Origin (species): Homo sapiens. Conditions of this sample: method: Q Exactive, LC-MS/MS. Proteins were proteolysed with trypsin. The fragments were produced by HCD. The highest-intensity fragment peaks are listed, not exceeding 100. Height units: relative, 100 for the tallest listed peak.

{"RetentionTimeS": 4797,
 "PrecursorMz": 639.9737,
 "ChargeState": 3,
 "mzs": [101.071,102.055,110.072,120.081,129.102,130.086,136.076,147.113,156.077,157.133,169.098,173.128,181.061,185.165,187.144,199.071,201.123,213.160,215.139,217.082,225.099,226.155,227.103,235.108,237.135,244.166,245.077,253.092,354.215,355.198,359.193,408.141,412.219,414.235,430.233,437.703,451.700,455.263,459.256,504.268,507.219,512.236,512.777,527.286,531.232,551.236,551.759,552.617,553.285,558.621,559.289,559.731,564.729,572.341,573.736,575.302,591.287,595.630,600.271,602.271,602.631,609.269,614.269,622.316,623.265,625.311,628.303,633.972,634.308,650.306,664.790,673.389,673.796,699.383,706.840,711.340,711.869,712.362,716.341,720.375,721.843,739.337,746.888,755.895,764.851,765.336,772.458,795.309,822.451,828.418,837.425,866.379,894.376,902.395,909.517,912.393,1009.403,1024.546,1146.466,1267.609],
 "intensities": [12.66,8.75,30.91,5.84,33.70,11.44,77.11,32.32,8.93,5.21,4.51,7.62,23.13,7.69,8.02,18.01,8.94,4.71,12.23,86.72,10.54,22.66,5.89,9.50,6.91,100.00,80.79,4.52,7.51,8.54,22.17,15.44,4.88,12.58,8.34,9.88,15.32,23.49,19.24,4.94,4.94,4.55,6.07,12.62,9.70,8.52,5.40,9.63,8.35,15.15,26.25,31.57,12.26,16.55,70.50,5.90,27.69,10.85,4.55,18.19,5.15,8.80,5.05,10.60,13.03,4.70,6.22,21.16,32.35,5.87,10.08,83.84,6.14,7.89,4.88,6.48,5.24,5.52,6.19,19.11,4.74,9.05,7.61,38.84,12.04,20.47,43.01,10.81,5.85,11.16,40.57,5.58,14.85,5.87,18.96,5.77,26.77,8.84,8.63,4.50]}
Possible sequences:
#1 DEYAC(+57.02)RVN(+0.98)HVTLSQPK (confidence 0.99)
Chemical formula: C81H128N24O28S
Calculated monoisotopic mass: 1916.9051 Da
Precursor error: -3.0 ppm
Backbone bonds with an ion: 12 of 15
Protein match: Beta-2-microglobulin (B2M, P61769)
Observed mass: 1916.899 Da
Order not shown by the fragments: D1-E2, C5-R6, S13-Q14
Peak labels:
mz,ion
244.166,y2
217.082,a2
673.389,y6
245.077,b2
136.076,immonium Y
573.736,b9²⁺
772.458,y7
837.425,y14²⁺
755.895,y13²⁺
129.102,y1-H2O
634.308,prec-H2O³⁺+i
147.113,y1
110.072,immonium H
1009.403,b8
455.263,y8²⁺
226.155,y2-H2O
633.972,prec-H2O³⁺
765.336,b13-NH3²⁺
459.256,y4
720.375,y12²⁺
909.517,y8
572.341,y5
408.141,b3
558.621,y14³⁺
894.376,b7
623.265,b10²⁺
101.071,immonium Q
564.729,b9-H2O²⁺
215.139,internal-TL
764.851,b13-H2O²⁺
130.086,y1-NH3
828.418,y14-H2O²⁺
795.309,b6
225.099,internal-N(+0.98)H-CO
664.790,b11-H2O²⁺
531.232,internal-C(+57.02)RVN(+0.98)
235.108,internal-YA
201.123,internal-VT
1024.546,y9
102.055,immonium E
1146.466,b9
355.198,y3-NH3
551.236,internal-YAC(+57.02)R
430.233,internal-TLSQ
187.144,internal-TL-CO
173.128,internal-VT-CO
746.888,y13-H2O²⁺
354.215,y3-H2O
237.135,internal-HV
673.796,b11²⁺
512.777,y9²⁺
866.379,a7
614.269,b10-H2O²⁺
504.268,y13³⁺
253.092,internal-N(+0.98)H